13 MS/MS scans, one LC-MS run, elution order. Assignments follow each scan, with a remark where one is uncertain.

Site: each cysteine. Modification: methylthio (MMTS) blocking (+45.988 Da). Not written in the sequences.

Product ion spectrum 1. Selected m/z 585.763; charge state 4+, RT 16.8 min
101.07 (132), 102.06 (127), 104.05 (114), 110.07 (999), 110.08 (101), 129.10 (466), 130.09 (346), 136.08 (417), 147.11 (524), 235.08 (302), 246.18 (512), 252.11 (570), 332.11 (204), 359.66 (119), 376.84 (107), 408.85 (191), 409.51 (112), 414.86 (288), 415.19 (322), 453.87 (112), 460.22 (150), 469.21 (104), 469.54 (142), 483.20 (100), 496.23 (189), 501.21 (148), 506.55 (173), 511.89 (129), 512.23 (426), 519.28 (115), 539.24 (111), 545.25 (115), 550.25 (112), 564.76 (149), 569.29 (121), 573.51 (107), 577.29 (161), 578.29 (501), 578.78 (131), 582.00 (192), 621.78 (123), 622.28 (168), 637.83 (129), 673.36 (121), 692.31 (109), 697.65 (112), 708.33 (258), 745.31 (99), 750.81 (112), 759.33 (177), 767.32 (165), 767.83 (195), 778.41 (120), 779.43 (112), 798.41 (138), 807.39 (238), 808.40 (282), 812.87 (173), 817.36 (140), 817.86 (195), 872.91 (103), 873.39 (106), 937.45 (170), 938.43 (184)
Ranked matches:
1. NHGSSPHSSVHNYEVMSEDVK - 0.90
Chemical formula: C97H146N30O36S
Peak assignments: 110.07 [Imm-H], 252.11 [b2], 147.11 [y1], 246.18 [y2], 129.10 [y1-H2O], 136.08 [Imm-Y], 130.09 [y1-NH3], 235.08 [b2-NH3], 708.33 [y6], 807.39 [y7], 332.11 [internal-SED], 767.83 [b14²⁺+i], 767.32 [b14²⁺], 577.29 [y5], 460.22 [y8-NH3²⁺], 511.89 [b14³⁺], 102.06 [Imm-E], 104.05 [Imm-M], 550.25 [y9²⁺], 873.39 [b16-H2O²⁺], 483.20 [b5]

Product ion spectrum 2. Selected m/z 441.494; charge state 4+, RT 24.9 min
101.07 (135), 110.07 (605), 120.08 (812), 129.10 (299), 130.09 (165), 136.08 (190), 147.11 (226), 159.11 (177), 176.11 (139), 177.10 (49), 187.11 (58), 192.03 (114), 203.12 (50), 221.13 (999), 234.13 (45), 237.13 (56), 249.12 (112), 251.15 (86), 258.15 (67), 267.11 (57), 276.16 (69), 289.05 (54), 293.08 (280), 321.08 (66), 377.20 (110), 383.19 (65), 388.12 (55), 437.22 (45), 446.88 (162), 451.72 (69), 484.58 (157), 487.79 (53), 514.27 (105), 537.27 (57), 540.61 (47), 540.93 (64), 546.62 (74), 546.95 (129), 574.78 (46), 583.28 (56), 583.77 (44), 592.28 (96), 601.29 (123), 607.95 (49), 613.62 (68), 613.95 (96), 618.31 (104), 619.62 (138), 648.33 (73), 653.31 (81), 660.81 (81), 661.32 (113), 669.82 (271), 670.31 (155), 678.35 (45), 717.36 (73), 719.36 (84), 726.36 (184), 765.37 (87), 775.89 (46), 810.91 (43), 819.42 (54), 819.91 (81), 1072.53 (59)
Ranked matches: not identified

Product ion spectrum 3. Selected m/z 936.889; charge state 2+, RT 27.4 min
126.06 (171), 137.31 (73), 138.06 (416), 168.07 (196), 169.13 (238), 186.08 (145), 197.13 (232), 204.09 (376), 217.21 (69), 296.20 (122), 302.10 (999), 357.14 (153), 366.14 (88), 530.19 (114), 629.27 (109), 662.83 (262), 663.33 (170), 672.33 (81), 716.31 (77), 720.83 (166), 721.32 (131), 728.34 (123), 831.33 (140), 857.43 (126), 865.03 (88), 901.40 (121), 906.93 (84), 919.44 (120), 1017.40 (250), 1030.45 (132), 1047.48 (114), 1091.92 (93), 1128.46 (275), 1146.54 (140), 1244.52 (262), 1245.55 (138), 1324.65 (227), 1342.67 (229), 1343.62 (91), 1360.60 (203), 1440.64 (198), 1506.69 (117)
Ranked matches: not identified

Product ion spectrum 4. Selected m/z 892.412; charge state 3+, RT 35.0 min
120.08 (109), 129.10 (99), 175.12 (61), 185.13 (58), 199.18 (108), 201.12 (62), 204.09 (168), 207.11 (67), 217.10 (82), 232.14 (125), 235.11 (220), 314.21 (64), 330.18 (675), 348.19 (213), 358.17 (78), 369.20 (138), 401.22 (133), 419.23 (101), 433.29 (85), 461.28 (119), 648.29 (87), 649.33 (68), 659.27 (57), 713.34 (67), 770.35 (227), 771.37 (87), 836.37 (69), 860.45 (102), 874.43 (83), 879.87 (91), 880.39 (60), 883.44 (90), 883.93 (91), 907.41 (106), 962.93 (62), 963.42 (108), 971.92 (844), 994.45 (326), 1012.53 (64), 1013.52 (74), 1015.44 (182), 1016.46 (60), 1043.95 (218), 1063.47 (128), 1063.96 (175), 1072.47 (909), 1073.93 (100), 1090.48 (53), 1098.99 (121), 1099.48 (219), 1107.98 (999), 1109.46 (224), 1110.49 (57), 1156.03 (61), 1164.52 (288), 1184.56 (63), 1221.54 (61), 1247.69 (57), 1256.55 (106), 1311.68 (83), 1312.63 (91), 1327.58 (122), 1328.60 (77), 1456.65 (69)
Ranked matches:
1. FSIIAGGSPSSSQEAFDSHGNTEHGR - 0.90
Chemical formula: C112H167N35O42
Peak assignments: 1107.98 [y22²⁺], 1072.47 [y21²⁺], 971.92 [y18²⁺], 330.18 [b3-H2O], 994.45 [y9], 1164.52 [y23²⁺], 770.35 [y7], 1109.46 [y10], 235.11 [b2], 1099.48 [y22-NH3²⁺], 1043.95 [y20²⁺], 348.19 [b3], 1015.44 [y19²⁺], 1063.96 [y21-NH3²⁺], 369.20 [y3], 232.14 [y2], 1327.58 [y12], 1098.99 [y22-H2O²⁺], 461.28 [b4], 120.08 [Imm-F], 963.42 [y18-NH3²⁺], 1256.55 [y11], 907.41 [y8], 879.87 [y16²⁺], 217.10 [b2-H2O], 836.37 [y15²⁺], 207.11 [a2], 713.34 [y6], 314.21 [internal-SII], 201.12 [internal-SI], 962.93 [y18-H2O²⁺], 175.12 [y1], 185.13 [internal-IA]

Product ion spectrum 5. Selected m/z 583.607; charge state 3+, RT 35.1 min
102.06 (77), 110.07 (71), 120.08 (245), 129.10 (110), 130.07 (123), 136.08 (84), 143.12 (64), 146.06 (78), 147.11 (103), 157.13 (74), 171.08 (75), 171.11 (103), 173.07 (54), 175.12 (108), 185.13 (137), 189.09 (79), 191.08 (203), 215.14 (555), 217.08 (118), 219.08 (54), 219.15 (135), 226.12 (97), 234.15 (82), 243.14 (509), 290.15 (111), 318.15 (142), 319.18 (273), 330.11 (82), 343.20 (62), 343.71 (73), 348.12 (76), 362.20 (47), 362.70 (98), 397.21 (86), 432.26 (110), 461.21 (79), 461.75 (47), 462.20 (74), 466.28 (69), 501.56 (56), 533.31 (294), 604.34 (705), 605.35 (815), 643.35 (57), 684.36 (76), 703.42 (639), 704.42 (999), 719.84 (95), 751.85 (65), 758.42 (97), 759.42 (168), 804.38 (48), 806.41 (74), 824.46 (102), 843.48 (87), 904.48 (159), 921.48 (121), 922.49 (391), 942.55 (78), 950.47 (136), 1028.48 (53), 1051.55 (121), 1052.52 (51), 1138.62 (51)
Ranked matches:
1. VFPMM[+15.9949]VSHNSVDVDR - 0.45
2. VFPM[+15.9949]MVSHNSVDVDR - 0.45
Too few site-determining ions to place the modification firmly.
Peak assignments, taking the likeliest candidate: 120.08 [Imm-F], 219.15 [a2], 290.15 [y2], 175.12 [y1], 719.84 [y13-CH4SO²⁺], 110.07 [Imm-H], 751.85 [y13²⁺], 501.56 [y13³⁺], 1028.48 [y9], 804.38 [y7]

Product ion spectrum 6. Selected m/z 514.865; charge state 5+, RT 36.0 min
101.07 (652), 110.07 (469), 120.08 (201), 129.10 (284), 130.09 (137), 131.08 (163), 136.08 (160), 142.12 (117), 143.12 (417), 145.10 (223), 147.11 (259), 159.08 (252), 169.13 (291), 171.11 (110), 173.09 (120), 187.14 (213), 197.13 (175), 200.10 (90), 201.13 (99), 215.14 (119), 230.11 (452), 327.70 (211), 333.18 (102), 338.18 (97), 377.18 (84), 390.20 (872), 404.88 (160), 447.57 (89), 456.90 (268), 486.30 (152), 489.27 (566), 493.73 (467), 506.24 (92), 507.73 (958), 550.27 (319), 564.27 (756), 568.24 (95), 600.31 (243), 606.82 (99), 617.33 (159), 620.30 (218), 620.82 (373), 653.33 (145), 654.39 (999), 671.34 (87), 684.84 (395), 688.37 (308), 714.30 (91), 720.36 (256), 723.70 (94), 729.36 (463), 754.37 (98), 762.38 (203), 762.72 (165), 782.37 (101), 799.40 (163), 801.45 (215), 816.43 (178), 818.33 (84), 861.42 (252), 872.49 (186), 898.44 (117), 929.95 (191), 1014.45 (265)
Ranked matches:
1. LTAVDLVHSQTGAEHLHIDRDDK - 0.90
Chemical formula: C109H176N34O38
Peak assignments: 101.07 [Imm-Q], 110.07 [Imm-H], 729.36 [y19³⁺], 129.10 [y1-H2O], 147.11 [y1], 861.42 [y15²⁺], 620.30 [y16³⁺], 187.14 [a2], 762.38 [y20³⁺], 929.95 [y16²⁺], 197.13 [b2-H2O], 653.33 [y17³⁺], 130.09 [y1-NH3], 215.14 [b2], 898.44 [y7]

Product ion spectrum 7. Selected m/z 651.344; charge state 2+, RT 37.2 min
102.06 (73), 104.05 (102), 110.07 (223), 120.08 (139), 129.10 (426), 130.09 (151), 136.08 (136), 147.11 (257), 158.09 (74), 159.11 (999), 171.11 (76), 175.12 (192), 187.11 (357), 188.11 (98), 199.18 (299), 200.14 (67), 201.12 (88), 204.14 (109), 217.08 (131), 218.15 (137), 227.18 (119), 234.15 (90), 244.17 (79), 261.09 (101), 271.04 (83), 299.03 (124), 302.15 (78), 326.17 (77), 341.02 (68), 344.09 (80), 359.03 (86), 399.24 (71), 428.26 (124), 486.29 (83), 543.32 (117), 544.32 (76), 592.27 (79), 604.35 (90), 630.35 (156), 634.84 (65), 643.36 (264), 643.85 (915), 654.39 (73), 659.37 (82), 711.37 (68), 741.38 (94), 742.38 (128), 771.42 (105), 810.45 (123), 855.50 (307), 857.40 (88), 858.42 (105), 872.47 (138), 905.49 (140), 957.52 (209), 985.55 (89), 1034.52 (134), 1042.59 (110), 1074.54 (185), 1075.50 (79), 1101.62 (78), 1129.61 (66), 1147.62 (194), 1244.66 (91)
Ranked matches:
1. SVMEPVEVVNAK - 0.90
Chemical formula: C56H96N14O19S
Peak assignments: 159.11 [a2], 129.10 [y1-H2O], 187.11 [b2], 855.50 [y8], 147.11 [y1], 130.09 [y1-NH3], 218.15 [y2], 428.26 [y8²⁺], 104.05 [Imm-M], 201.12 [y2-NH3], 659.37 [y6], 326.17 [internal-EPV], 102.06 [Imm-E], 200.14 [y2-H2O]

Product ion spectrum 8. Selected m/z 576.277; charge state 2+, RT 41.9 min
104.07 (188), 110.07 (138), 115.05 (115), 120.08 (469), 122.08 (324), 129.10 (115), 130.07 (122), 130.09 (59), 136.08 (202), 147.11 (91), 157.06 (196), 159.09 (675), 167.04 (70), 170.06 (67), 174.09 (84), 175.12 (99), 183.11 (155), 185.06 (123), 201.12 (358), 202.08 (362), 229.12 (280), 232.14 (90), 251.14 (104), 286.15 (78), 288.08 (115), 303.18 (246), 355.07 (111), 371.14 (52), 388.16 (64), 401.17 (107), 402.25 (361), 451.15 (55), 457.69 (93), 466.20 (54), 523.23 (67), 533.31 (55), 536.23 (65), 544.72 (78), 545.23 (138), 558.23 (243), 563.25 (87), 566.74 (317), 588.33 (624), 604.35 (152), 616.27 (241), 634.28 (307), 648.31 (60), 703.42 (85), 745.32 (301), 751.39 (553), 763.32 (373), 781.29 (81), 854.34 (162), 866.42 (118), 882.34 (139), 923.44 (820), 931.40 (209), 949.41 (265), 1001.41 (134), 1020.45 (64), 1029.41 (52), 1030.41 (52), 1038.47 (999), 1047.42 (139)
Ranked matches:
1. IDGDYWVAGR - 0.99
Chemical formula: C52H74N14O16
Peak assignments: 1038.47 [y9], 923.44 [y8], 159.09 [Imm-W], 588.33 [y5], 751.39 [y6], 402.25 [y4], 201.12 [a2], 229.12 [b2], 303.18 [y3], 136.08 [Imm-Y], 866.42 [y7], 288.08 [internal-DGD], 401.17 [b4], 175.12 [y1], 232.14 [y2], 286.15 [y3-NH3], 1020.45 [y9-H2O], 451.15 [internal-DGDY]

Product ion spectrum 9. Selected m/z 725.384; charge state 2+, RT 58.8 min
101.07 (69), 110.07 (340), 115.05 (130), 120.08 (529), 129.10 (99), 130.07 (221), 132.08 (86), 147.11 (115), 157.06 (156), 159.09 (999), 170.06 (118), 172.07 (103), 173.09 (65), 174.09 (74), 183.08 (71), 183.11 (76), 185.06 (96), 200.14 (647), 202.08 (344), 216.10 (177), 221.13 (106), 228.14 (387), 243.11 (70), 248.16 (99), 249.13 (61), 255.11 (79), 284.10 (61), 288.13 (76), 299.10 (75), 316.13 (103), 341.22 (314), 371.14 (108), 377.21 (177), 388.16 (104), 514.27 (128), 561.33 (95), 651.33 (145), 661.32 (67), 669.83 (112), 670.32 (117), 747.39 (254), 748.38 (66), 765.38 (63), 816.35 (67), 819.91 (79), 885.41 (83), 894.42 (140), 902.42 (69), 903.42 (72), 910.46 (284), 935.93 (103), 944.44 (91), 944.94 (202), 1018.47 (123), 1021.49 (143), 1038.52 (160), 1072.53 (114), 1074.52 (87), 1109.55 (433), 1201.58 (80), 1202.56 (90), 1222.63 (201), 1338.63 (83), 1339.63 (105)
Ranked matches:
1. NLLAQYGEALETK - 0.99
Chemical formula: C64H104N16O22
Peak assignments: 200.14 [a2], 1109.55 [y10], 228.14 [b2], 341.22 [b3], 910.46 [y8], 747.39 [y7], 1222.63 [y11], 377.21 [y3], 1038.52 [y9], 1021.49 [y9-NH3], 147.11 [y1], 129.10 [y1-H2O], 248.16 [y2], 561.33 [y5], 101.07 [Imm-Q]

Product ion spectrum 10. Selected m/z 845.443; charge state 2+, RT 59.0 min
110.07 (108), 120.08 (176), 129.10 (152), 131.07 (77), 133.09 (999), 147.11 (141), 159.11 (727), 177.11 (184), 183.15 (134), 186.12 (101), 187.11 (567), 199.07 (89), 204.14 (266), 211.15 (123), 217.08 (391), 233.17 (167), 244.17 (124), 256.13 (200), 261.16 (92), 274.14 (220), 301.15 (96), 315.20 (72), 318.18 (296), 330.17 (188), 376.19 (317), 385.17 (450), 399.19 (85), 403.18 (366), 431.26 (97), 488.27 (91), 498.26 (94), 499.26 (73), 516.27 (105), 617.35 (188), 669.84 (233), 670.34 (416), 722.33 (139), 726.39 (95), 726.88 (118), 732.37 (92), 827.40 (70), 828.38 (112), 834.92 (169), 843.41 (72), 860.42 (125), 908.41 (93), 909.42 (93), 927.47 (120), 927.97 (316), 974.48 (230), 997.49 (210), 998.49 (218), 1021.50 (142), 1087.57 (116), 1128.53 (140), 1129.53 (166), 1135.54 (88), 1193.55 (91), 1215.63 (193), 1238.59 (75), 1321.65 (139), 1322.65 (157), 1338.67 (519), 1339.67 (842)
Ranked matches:
1. LFDVGAISEENSLAPK - 0.90
Chemical formula: C75H120N18O26
Peak assignments: 376.19 [b3], 974.48 [y9], 1215.63 [y12], 120.08 [Imm-F], 233.17 [a2], 129.10 [y1-H2O], 147.11 [y1], 244.17 [y2], 1087.57 [y10], 261.16 [b2], 315.20 [y3]

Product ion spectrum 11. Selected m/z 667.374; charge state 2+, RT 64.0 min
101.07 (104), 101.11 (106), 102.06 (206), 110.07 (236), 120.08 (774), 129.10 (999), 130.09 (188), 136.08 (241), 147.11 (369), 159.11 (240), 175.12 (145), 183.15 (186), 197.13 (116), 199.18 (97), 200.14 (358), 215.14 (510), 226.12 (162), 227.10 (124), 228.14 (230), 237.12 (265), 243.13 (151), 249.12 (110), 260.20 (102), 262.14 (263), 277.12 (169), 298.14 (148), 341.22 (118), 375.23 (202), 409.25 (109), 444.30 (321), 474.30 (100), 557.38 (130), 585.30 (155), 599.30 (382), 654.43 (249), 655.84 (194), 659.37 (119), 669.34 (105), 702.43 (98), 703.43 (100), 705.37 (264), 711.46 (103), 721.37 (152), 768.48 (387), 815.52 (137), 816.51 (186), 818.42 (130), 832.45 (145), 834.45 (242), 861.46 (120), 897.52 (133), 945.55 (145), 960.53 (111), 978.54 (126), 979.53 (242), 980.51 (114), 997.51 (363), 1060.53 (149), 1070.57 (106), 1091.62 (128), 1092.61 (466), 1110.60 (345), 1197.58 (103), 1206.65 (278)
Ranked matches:
1. EIFELNQSLLK - 0.90
Chemical formula: C61H100N14O19
Peak assignments: 129.10 [y1-H2O], 120.08 [Imm-F], 215.14 [a2], 147.11 [y1], 102.06 [a1], 130.09 [y1-NH3], 243.13 [b2], 1091.62 [y9], 101.11 [Imm-K], 101.07 [Imm-Q], 260.20 [y2]

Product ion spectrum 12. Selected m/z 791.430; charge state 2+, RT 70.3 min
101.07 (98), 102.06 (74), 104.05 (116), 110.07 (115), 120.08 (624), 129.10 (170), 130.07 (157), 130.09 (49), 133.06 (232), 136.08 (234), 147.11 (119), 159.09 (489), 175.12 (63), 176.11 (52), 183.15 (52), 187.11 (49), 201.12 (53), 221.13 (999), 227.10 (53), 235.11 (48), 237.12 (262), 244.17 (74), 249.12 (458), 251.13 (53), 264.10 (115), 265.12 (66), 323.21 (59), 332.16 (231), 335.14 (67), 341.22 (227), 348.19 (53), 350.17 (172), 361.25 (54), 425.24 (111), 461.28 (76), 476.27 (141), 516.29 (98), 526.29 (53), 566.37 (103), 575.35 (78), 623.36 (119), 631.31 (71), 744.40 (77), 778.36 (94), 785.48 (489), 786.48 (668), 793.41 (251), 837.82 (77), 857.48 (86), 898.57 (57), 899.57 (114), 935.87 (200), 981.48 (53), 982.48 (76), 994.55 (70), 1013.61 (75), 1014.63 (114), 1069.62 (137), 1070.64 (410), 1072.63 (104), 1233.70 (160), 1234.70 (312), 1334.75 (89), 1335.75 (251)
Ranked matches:
1. TFTYGNLPLVDTLK - 0.99
Chemical formula: C74H116N16O22
Peak assignments: 221.13 [a2], 120.08 [Imm-F], 785.48 [y7], 249.12 [b2], 136.08 [Imm-Y], 332.16 [b3-H2O], 350.17 [b3], 129.10 [y1-H2O], 476.27 [y4], 1069.62 [y10], 147.11 [y1], 425.24 [internal-PLVD], 575.35 [y5], 335.14 [internal-YGN], 898.57 [y8], 361.25 [y3], 526.29 [internal-PLVDT], 130.09 [y1-NH3]

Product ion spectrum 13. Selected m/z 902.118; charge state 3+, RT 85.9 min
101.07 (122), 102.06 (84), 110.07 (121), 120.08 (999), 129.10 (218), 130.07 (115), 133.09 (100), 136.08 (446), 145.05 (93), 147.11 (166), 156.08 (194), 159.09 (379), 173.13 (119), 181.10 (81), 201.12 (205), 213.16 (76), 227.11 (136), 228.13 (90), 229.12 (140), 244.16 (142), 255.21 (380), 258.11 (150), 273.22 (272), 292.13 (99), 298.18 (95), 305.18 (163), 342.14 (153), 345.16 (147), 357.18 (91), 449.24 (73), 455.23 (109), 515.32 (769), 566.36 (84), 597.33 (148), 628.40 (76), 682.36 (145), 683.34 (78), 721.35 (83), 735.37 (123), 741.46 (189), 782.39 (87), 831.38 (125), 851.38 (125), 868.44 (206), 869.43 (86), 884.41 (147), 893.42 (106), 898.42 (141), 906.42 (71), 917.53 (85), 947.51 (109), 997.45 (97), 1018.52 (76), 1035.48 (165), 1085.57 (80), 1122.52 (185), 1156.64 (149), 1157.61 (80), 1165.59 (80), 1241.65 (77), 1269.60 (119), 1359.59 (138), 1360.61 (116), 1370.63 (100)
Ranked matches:
1. VEETYDFLYQLFADNDLIPISAK - 0.90
Chemical formula: C126H186N26O40
Peak assignments: 120.08 [Imm-F], 515.32 [y5], 136.08 [Imm-Y], 129.10 [y1-H2O], 201.12 [a2], 147.11 [y1], 305.18 [y3], 1156.64 [y11], 229.12 [b2], 101.07 [Imm-Q], 997.45 [b8], 298.18 [internal-PIS], 102.06 [Imm-E], 1085.57 [y10], 1165.59 [y20-NH3²⁺], 628.40 [y6]

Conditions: The sample material stems from Saccharomyces cerevisiae. Conditions of this sample: material: mitochondria; method: Orbitrap Exploris 480, DDA positive mode. Cleavage enzyme: trypsin.